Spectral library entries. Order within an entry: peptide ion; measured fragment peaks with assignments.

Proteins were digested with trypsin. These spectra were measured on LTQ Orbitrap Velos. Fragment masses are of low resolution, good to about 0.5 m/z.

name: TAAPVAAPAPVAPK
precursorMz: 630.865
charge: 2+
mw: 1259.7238
productMz: [338.2, 339.2, 426.3, 499.4, 500.4, 509.3, 510.0, 511.3, 527.3, 528.3, 545.0, 564.3, 573.4, 576.5, 578.4, 582.4, 583.4, 584.5, 585.4, 586.4, 587.3, 592.6, 594.5, 595.5, 596.4, 599.6, 600.5, 601.5, 603.5, 604.5, 607.5, 608.5, 609.5, 611.5, 612.5, 613.4, 614.4, 615.4, 617.5, 618.6, 619.6, 620.7, 621.5, 622.5, 679.4, 680.4, 715.3, 716.3, 750.4, 751.4, 757.5, 766.6, 801.4, 816.3, 817.3, 821.5, 822.5, 831.7, 832.5, 903.3, 904.3, 946.5, 1017.5, 1018.5]
y: [7, 10, 10, 6, 11, 100, 39, 18, 12, 10, 40, 11, 7, 6, 8, 25, 9, 7, 7, 17, 19, 6, 12, 15, 8, 8, 12, 7, 26, 11, 6, 8, 6, 11, 81, 58, 14, 6, 6, 8, 6, 27, 45, 13, 40, 13, 14, 6, 19, 6, 8, 11, 8, 14, 6, 12, 7, 6, 9, 9, 7, 6, 28, 13]
ann: [null, null, null, null, null, "y11^2", null, "b6 or y5", null, null, "y12^2", "b7-18 or y6-18", null, null, null, "y6 or b7", null, null, null, null, null, null, null, null, null, null, null, null, null, null, null, null, null, null, null, null, null, null, null, null, null, null, "precursor-18^2", null, "y7", "y7 M+1", null, null, "y8 or b9", null, null, null, null, null, null, "y9", "y9 M+1", null, null, null, null, "b11", "y11 or b12", null]
Match confidence: 99%